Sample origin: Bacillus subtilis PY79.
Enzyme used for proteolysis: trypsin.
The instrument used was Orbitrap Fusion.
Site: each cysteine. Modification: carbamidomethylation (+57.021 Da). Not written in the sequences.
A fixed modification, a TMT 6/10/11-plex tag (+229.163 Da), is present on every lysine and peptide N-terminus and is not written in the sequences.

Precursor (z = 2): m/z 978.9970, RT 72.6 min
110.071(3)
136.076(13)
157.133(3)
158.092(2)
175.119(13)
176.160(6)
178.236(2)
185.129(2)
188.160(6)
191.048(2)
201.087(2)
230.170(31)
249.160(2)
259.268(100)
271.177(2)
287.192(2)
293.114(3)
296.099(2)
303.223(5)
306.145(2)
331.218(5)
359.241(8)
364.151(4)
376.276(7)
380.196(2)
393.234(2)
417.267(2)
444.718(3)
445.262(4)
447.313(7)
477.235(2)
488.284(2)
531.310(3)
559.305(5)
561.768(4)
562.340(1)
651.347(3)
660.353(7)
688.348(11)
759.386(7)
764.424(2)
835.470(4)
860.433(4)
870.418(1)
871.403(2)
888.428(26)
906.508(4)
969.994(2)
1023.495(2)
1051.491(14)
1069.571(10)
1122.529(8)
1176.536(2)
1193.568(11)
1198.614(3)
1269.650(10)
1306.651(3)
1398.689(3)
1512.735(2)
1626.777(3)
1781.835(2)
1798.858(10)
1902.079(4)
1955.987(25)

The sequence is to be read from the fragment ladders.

Precursor m/z 978.9970 at 2+ works out to 1955.979 Da neutral mass.

Take water plus a proton (19.018) as the start and read the y series from the C-terminus:
y1 175.119: +156.101 = R
y3 359.241: +184.122 = maybe A + L/I; order not shown
y4 488.284: +129.043 = E
y5 651.347: +163.063 = Y
y7 835.470: +184.123 = maybe A + L/I; order not shown
y8 906.508: +71.038 = A
y9 1069.571: +163.063 = Y
y10 1198.614: +129.043 = E
y11 1269.650: +71.036 = A
y12 1398.689: +129.039 = E
y13 1512.735: +114.046 = N
y14 1626.777: +114.042 = N
Step from the final y ion to the whole peptide (MH+): 330.21 = T with the terminal +229.16

b series from the N-terminal end, starting value H+ (1.007):
b1 331.218: +330.211 = T with the terminal +229.16
b2 445.262: +114.044 = N
b3 559.305: +114.043 = N
b4 688.348: +129.043 = E
b5 759.386: +71.038 = A
b6 888.428: +129.042 = E
b7 1051.491: +163.063 = Y
b8 1122.529: +71.038 = A
b9 1193.568: +71.039 = A
b10 1306.651: +113.083 = L/I

These steps get as far as TNNEAEYAALYE{184.122}R, leaving the gaps open. Leu and Ile weigh the same, so both are written L.

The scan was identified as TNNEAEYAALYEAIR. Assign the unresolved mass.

184.122 Da is AI, whose residues add up to 184.121.
Peptide mass: 1955.979 Da (calculated).

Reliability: 99%
Annotation:
136.076,Imm-Y
157.133,AL-28 internal
158.092,y1-17
175.119,y1
185.129,AL internal
201.087,EA internal
230.170,cleaved tag
271.177,y2-17
293.114,EY internal
303.223,a1
306.145,YAA internal
331.218,b1
359.241,y3
364.151,AEY internal
417.267,a2
445.262,b2
477.235,ALYE internal
488.284,y4
531.310,a3
559.305,b3
651.347,y5
660.353,a4
688.348,b4
759.386,b5
835.470,y7
860.433,a6
870.418,b6-18
871.403,b6-17
888.428,b6
906.508,y8
969.994,parent-18^2+
1023.495,a7
1051.491,b7
1069.571,y9
1122.529,b8
1176.536,b9-17
1193.568,b9
1198.614,y10
1269.650,y11
1306.651,b10
1398.689,y12
1512.735,y13
1626.777,y14